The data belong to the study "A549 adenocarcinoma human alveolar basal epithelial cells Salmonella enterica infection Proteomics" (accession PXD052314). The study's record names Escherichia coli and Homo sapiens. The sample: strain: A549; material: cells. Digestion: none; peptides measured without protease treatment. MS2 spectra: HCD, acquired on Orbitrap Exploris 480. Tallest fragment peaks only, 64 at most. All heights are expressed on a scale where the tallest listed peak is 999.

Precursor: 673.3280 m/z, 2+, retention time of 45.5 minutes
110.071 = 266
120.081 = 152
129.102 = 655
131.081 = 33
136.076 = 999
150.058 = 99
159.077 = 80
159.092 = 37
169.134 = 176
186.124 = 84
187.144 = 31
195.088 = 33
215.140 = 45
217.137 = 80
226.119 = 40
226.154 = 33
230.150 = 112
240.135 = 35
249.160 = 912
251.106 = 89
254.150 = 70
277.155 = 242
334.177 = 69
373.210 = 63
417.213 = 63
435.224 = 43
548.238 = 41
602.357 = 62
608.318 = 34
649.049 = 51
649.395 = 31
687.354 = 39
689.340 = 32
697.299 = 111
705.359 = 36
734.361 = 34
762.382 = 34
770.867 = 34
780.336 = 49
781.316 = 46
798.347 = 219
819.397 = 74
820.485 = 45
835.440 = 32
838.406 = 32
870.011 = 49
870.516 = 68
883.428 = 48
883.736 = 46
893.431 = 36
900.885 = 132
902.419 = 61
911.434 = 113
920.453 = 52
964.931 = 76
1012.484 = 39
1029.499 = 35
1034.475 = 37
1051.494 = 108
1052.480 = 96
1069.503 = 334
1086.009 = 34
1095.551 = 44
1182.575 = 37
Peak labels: {"internal-GT-CO": 131.081, "imm(Y)": 136.076, "y1": 150.058, "internal-GT": 159.077, "internal-TI-CO": 187.144, "internal-TI": 215.140, "internal-TK": 230.150, "a2": 249.160, "y2": 251.106, "b2": 277.155, "b3": 334.177, "internal-GTIT": 373.210, "b4-H2O": 417.213, "b4": 435.224, "y6": 697.299, "y7-H2O": 780.336, "y7-NH3": 781.316, "y7": 798.347, "y8-H2O": 893.431, "y8": 911.434, "y9": 1012.484, "y10-H2O": 1051.494, "y10-NH3": 1052.480, "y10": 1069.503, "b10": 1095.551}
Best match: YLGTITKTCNTM
Match probability: 99%
Mods: none
Molecular formula: C57H96N14O19S2
Calculated mass: 1344.6418 Da
Precursor mass error: -0.2 ppm
Matched intensity: 58%
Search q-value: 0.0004
Measured neutral mass: 1344.641 Da
Stretches of unproven order: Y1-L2, K7-N10